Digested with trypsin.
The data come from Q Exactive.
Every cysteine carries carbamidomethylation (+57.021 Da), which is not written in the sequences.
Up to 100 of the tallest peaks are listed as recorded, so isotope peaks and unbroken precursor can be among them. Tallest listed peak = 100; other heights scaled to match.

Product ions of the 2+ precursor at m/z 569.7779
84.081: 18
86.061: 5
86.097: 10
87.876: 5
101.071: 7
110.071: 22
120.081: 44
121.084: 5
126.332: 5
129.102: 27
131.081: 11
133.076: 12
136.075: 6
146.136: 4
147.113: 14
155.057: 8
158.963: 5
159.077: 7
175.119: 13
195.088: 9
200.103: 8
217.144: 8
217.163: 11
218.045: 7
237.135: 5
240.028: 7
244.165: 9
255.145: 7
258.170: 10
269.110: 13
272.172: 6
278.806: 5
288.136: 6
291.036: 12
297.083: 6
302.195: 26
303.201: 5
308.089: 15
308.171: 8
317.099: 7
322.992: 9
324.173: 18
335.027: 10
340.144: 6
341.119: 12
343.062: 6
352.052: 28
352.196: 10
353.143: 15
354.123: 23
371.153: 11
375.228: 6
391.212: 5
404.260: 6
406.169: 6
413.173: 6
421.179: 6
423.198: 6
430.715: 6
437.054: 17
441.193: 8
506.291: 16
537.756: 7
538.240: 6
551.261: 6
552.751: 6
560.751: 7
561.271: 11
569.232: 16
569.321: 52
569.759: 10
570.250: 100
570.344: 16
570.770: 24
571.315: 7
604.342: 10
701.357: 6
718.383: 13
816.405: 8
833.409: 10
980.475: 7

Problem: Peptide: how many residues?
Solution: The peptide is 10 residues long.

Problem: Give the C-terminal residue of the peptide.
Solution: K, lysine.

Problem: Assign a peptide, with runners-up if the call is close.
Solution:
1. GTFDNAETRK (99%)

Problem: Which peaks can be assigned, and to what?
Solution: [(120.081, "immonium F"), (129.102, "y1-H2O"), (84.081, "immonium K-NH3"), (147.113, "y1"), (718.383, "y6"), (131.081, "a2"), (561.271, "parent-NH3²⁺"), (833.409, "y7"), (604.342, "y5"), (159.077, "b2"), (980.475, "y8"), (404.260, "y3"), (701.357, "y6-NH3"), (288.136, "b3-H2O"), (121.084, "immonium F isotope")]

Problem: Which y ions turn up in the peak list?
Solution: y1, y3, y5, y6, y7 and y8.